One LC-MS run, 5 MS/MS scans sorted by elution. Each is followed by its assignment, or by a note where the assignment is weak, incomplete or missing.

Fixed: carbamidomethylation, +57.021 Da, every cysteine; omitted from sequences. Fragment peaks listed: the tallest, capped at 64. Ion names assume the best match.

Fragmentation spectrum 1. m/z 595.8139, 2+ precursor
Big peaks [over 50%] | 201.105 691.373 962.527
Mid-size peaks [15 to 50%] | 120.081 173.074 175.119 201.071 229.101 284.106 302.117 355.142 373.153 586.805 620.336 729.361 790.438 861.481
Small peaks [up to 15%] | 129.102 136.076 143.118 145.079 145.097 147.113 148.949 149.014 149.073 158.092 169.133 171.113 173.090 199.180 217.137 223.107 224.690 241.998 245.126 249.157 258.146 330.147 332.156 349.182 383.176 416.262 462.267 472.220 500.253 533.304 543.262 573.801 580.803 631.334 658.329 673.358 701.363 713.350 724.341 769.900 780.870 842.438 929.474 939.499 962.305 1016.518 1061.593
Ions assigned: nothing assigned
Putative IDs: not identified

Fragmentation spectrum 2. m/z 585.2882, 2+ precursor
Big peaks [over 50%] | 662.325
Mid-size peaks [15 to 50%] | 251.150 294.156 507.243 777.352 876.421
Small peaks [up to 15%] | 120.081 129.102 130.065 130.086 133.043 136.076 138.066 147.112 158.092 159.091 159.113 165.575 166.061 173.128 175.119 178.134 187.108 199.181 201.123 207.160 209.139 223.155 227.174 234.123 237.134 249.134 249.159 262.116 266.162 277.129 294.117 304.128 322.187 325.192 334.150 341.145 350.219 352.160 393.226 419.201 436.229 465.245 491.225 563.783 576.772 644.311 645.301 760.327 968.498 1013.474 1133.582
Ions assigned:
120.08,Imm-F
129.10,a1+
158.09,y1-NH3+
175.12,y1+
209.14,internal HV-CO
234.12,internal NF-CO
237.13,internal HV
262.12,internal NF
266.16,a2+
294.16,b2+
322.19,y2+
341.15,internal PEN
352.16,internal HVD
393.23,b3+
419.20,y3-NH3+
436.23,y3+
507.24,y8++
576.77,parent-NH3++
644.31,y5-H2O+
645.30,y5-NH3+
662.33,y5+
760.33,y6-NH3+
777.35,y6+
876.42,y7+
1013.47,y8+
Putative IDs:
1) (carb)-LHVDPENFR: 90%
Modified residues: carbamylation on the N-terminus | Bond coverage: 7 of 8 | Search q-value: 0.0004

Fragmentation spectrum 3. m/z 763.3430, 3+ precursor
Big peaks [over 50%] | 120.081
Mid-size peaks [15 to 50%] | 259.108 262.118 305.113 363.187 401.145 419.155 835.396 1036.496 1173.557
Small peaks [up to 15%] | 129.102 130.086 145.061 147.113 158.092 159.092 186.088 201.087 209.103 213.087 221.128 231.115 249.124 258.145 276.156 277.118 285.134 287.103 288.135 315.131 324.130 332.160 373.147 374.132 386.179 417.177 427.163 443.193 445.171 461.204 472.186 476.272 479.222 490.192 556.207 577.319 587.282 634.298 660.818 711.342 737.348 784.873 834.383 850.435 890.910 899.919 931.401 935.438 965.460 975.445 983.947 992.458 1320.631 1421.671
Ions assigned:
120.08,Imm-F
129.10,y1-H2O+
130.09,y1-NH3+
147.11,y1+
158.09,internal NA-CO
186.09,internal NA
201.09,internal AE
209.10,internal HA
221.13,internal TF-CO
231.12,internal TF-H2O
249.12,internal TF
258.15,y2-H2O+
262.12,internal FN
276.16,y2+
277.12,a2+
285.13,internal FH
287.10,b2-H2O+
305.11,b2+
315.13,internal NAE
324.13,internal HAD
363.19,y3+
386.18,internal TFH
401.15,b3-H2O+
419.16,b3+
472.19,b4-H2O+
476.27,y4+
490.19,b4+
577.32,y5+
587.28,y10++
660.82,y11++
711.34,y12++
737.35,y6+
784.87,y13++
835.40,y14++
850.44,y7+
890.91,y15-H2O++
899.92,y15++
935.44,y16++
965.46,y8+
983.95,y17-NH3++
992.46,y17++
1036.50,y9+
1173.56,y10+
1320.63,y11+
1421.67,y12+
Putative IDs:
1) (fo)-EFNAETFTFHADICTLSEK: 70%

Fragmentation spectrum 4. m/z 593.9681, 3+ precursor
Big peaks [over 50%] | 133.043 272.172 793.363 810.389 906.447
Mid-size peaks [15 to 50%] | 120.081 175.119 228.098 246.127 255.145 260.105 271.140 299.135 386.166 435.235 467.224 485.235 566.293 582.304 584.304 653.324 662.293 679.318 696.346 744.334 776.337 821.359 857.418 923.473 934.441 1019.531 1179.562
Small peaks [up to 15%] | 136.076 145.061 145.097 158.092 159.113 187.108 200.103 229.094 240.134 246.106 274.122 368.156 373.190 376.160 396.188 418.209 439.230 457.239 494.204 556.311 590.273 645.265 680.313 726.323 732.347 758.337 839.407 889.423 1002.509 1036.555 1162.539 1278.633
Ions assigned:
120.08,Imm-F
133.04,Imm-C(cam)
136.08,Imm-Y
145.06,b2+
158.09,y1-NH3+
175.12,y1+
228.10,b3-H2O+
229.09,internal NN
240.13,internal AS(-h2o)V
246.11,b3+
246.13,internal CL-CO
255.15,y2-NH3+
260.11,internal VC
272.17,y2+
274.12,internal CL
299.14,b4-H2O+
368.16,b5-H2O+
373.19,internal VCL
376.16,internal NNF
386.17,b5+
418.21,y3-NH3+
435.24,y3+
457.24,a6+
467.22,b6-H2O+
485.24,b6+
556.31,a7+
566.29,b7-H2O+
582.30,y4+
584.30,b7+
679.32,y5-NH3+
696.35,y5+
726.32,b8-H2O+
744.33,b8+
793.36,y6-NH3+
810.39,y6+
839.41,b9-H2O+
857.42,b9+
906.45,y7-NH3+
923.47,y7+
1019.53,y8-NH3+
1036.56,y8+
1179.56,y9-NH3+
1278.63,y10-NH3+
Putative IDs:
1) SGTAS(-h2o)VVCLLNNFYPR: 75%
2) SGT(-h2o)ASVVCLLNNFYPR: 15%
Too few site-determining ions to place the modification firmly.

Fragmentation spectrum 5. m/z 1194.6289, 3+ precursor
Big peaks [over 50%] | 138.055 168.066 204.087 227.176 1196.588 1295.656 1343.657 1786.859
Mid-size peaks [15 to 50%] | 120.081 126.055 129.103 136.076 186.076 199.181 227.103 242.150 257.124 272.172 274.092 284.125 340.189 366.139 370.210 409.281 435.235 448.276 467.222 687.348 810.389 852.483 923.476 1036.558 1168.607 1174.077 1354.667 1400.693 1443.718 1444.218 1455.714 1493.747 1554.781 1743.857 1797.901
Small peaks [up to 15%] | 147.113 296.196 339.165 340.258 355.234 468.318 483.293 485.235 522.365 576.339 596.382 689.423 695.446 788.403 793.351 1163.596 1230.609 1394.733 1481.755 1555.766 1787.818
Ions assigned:
129.10,y1-H2O+
136.08,Imm-Y
147.11,y1+
199.18,a2+
227.18,b2+
284.13,internal PGE
340.19,internal LPE
340.26,b3+
355.23,internal LLQ
370.21,internal LQQ
448.28,y4+
468.32,b4+
483.29,internal LLQQ
576.34,y5+
596.38,b5+
689.42,y6+
695.45,b6+
852.48,y7+
1168.61,y10+
1174.08,y21++
1230.61,y22++
1343.66,y24++
1354.67,y12+
1443.72,y26++
1444.22,y26++ iso1
1455.71,y13+
1554.78,y14+
Putative IDs:
1) LLLQQVSLPELPGEYSMKVTGEGCVYLQTSLK at M+1: 99%
Modified residues: only the fixed ones | Bond coverage: 17 of 31 | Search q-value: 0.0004

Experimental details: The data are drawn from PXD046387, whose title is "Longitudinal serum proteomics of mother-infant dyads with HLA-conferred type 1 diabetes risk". The origin of the sample is Homo sapiens. Serum diluted in 8 M urea, reduced (DTT), alkylated (IAA), trypsin digested, SepPak desalted; 500 ng on EASY-nLC 1200 with 40 cm C18 column, Q Exactive HF, data-dependent top-15 HCD. Experimental condition: material: cord blood serum; clinical group: HLA-conferred type 1 diabetes risk; time: birth. Proteolysis: trypsin. MS/MS on Q Exactive HF, fragmentation by HCD.